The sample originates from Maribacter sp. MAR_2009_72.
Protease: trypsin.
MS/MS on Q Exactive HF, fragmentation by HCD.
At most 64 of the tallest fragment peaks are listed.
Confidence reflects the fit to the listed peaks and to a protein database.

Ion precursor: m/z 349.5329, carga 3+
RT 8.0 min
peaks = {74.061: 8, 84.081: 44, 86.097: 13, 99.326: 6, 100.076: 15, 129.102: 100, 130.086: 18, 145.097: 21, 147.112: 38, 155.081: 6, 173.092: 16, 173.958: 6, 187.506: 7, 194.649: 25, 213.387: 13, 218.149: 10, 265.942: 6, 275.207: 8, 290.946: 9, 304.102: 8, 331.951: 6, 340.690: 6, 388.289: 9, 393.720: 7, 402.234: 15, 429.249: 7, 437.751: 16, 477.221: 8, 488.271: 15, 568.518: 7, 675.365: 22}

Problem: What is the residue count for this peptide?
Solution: Peptide length = 10 residues.

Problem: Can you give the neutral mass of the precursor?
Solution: From (m/z − 1.00728) × 3 we get 1045.577 Da.

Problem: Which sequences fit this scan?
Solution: {"ATAKGDDLKK": "99%"}

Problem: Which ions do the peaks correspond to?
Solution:
y1	147.11
y1^2+	74.06
y2	275.21
y3	388.29
y3^2+	194.65
y6	675.37
y7^2+	402.23
y8^2+	437.75
y9^2+	488.27
b2	173.09
b5	429.25
y1-H2O	129.10
y1-NH3	130.09
y7-NH3^2+	393.72
b2-H2O	155.08
a2	145.10
K-NH3 immonium	84.08
L/I immonium	86.10

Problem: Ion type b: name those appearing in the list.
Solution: b2 and b5.

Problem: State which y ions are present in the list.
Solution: y1, y2, y3, y6, y7, y8 and y9.

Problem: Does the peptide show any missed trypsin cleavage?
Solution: 2 in total, after K4 and K9.